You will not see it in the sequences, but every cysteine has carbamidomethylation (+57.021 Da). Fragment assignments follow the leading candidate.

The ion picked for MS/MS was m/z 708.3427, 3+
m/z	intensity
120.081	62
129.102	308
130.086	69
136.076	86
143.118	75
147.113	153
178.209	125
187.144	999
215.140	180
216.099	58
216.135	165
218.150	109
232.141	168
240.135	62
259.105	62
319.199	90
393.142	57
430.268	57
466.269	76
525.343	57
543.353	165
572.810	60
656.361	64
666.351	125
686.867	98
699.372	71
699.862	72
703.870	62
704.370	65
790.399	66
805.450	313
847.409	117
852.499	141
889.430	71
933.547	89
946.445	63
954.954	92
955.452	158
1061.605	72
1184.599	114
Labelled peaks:
* 147.11 = y1
* 218.15 = y2
* 319.20 = y3
* 466.27 = y4
* 805.45 = y7
* 933.55 = y8
* 1061.61 = y9
* 703.87 = y12^2
* 847.41 = y15^2
* 954.95 = y17^2
* 215.14 = b2
* 129.10 = y1-H2O
* 130.09 = y1-NH3
* 889.43 = y16-NH3^2
* 946.45 = y17-NH3^2
* 187.14 = a2
* 216.10 = internal NT
* 120.08 = immonium F
* 704.37 = y12^2 13C
* 955.45 = y17^2 13C
Best candidate: TINTN[Deamidated]GDTN[Deamidated]EQKPEIFTAK
Confidence: 0.90
Molecular formula: C90H143N23O36; Precursor error: -0.2 ppm; Intensity explained: 63%; Neutral mass: 2122.006 Da; Residues the ladder does not order: T1-I2, N3-T4, N5-D7, T8-E10, P13-I15

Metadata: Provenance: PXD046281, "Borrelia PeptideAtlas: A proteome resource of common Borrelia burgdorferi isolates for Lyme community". Organism(s): Borreliella burgdorferi. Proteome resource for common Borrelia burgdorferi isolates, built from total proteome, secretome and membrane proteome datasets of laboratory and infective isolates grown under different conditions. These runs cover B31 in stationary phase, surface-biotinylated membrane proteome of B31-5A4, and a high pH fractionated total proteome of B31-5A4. Sample conditions: run type: fraction series; strain: B31-5A4; extract: total proteome, high pH reversed-phase fractionation; fraction: fraction 7.